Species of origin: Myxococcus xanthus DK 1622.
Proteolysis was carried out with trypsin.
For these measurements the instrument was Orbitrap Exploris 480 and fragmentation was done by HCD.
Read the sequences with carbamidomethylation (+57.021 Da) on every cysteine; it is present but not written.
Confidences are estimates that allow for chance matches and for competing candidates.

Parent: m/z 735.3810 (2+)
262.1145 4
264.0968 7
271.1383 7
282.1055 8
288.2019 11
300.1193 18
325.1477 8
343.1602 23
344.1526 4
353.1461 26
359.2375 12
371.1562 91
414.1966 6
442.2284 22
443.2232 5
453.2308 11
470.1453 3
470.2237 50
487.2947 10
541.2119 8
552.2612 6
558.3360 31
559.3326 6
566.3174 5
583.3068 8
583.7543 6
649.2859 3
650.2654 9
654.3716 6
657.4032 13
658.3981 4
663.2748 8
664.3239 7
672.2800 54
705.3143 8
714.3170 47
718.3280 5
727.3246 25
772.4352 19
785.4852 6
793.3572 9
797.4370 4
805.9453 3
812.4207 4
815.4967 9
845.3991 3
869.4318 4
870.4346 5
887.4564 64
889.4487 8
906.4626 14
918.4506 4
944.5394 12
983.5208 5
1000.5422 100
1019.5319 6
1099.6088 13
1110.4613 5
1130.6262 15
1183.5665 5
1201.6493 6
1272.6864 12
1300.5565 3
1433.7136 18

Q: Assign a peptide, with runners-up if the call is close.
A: [-17.0265]-QSTAVLDDVAQALR [very high, 99%]

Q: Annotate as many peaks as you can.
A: 1000.5422 = y9, 371.1562 = b4, 887.4564 = y8, 470.2237 = b5, 558.3360 = y5, 353.1461 = b4-18, 343.1602 = a4, 442.2284 = a5, 772.4352 = y7, 300.1193 = b3, 1099.6088 = y10, 657.4032 = y6, 359.2375 = y3, 288.2019 = y2, 487.2947 = y4, 282.1055 = b3-18, 583.3068 = b6, 271.1383 = AQA internal, 414.1966 = DVAQ internal, 870.4346 = y8-17, 983.5208 = y9-17

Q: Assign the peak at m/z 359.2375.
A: What appears at m/z 359.2375 is y3, namely the last 3 residues (ALR), charge 1+.